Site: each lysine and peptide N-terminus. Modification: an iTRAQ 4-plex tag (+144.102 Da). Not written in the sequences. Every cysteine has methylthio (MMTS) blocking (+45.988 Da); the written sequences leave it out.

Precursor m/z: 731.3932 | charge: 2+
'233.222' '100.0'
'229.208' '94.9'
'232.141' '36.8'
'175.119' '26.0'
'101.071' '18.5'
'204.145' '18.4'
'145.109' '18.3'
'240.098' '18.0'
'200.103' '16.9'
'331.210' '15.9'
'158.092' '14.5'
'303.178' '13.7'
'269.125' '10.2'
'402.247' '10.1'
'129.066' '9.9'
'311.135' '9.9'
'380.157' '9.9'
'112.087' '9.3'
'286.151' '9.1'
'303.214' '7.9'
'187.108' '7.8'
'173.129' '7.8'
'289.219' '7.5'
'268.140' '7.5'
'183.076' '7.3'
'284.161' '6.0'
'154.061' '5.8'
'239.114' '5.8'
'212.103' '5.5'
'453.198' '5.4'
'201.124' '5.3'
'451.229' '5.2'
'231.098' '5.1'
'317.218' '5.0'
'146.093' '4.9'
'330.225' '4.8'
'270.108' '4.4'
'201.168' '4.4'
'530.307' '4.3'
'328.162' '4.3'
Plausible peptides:
- SVAQQASLTEQR (99%)
Calculated mass: 1460.7705 Da; Share of listed intensity explained: 36%; Cleavages seen: 6 of 11; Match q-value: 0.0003; Source protein: Rap1 GTPase-GDP dissociation stimulator 1 (Rap1gds1, E9Q912); Protein positions: 591-602; Species: Mus musculus; Precursor neutral mass: 1460.772 Da; Order taken from the database: Q5-E10
Fragment ions: 101.071: Q immonium | 112.087: R-NH3 immonium | 145.109: cleaved tag | 158.092: y1-NH3 | 175.119: y1 | 204.145: a1 | 232.141: b1 | 286.151: y2-NH3 | 303.178: y2 | 303.214: a2 | 328.162: int. AQQ | 331.210: b2 | 402.247: b3 | 530.307: b4

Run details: The biological source of the sample is Mus musculus. Cleaved with trypsin. Mass spectrometer: Q Exactive.